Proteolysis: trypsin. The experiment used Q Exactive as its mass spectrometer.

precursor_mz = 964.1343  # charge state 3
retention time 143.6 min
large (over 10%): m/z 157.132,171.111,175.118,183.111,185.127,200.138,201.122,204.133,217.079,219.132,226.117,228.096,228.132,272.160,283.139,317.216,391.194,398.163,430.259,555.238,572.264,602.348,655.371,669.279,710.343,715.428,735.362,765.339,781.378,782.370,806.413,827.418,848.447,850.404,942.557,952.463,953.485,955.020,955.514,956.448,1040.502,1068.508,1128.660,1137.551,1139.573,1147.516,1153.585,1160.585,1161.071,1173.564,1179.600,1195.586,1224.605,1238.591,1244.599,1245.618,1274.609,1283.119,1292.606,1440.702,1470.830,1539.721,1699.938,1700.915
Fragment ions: -
Match: not identified